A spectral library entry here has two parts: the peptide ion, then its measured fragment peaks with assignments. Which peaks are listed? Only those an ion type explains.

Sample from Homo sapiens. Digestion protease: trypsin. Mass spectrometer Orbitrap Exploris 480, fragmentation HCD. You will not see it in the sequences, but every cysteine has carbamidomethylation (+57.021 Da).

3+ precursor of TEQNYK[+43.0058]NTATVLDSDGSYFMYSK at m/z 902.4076
101.071 (22) (imm Q)
129.102 (19) (y1-H2O)
130.087 (9) (y1-NH3)
136.076 (21) (imm Y)
147.113 (25) (y1)
173.129 (25) (int. TV-CO)
185.165 (12) (int. VL-CO)
198.088 (9) (int. NT-H2O)
201.123 (27) (int. TV)
203.067 (9) (int. DS)
203.103 (30) (a2)
213.160 (10) (int. VL)
216.098 (11) (int. NT)
216.135 (9) (y2-H2O)
229.118 (17) (int. LD)
231.098 (46) (b2)
234.145 (64) (y2)
243.109 (11) (int. QN)
359.156 (21) (b3)
397.208 (64) (y3)
473.199 (21) (b4)
502.725 (20) (b8-H2O^2+)
503.222 (21) (b8-NH3^2+)
511.730 (23) (b8^2+)
528.249 (55) (y4)
538.244 (9) (b9-H2O^2+)
588.768 (32) (b10-H2O^2+)
597.773 (11) (b10^2+)
619.240 (10) (b5-NH3)
636.262 (42) (b5)
638.303 (8) (b11-H2O^2+)
675.318 (44) (y5)
790.337 (19) (b6-NH3)
807.366 (17) (b6)
838.381 (30) (y6)
904.387 (8) (b7-NH3)
921.408 (13) (b7)
925.414 (20) (y7)
982.435 (61) (y8)
1005.431 (11) (b8-NH3)
1022.454 (10) (b8)
1076.471 (10) (b9-NH3)
1097.460 (36) (y9)
1176.530 (39) (b10-H2O)
1184.493 (61) (y10)
1281.507 (16) (y11-H2O)
1299.520 (100) (y11)
1394.586 (10) (y12-H2O)
1412.604 (56) (y12)
Confidence in the match: high

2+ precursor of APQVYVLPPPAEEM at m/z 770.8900
101.071 (21) (imm Q)
102.055 (17) (imm E)
104.053 (10) (imm M)
136.076 (15) (imm Y)
141.102 (6) (a2)
150.058 (44) (y1)
169.097 (12) (b2)
261.090 (57) (y2-H2O)
266.150 (11) (int. PPA)
279.101 (8) (y2)
297.156 (13) (b3)
298.140 (17) (int. PAE)
325.187 (52) (int. PQV)
363.203 (24) (int. PPPA)
368.229 (11) (a4)
395.193 (22) (int. PPAE)
396.224 (26) (b4)
427.182 (16) (int. PAEE)
488.251 (25) (int. PQVY)
492.245 (51) (int. PPPAE)
524.235 (15) (int. PPAEE)
531.293 (13) (a5)
559.284 (25) (b5)
576.234 (25) (y5)
587.319 (20) (int. PQVYV)
621.289 (29) (int. PPPAEE)
630.361 (15) (a6)
658.356 (49) (b6)
673.287 (100) (y6)
700.403 (17) (int. PQVYVL)
868.495 (10) (b8)
883.422 (8) (y8)
965.548 (10) (b9)
Confidence in the match: very high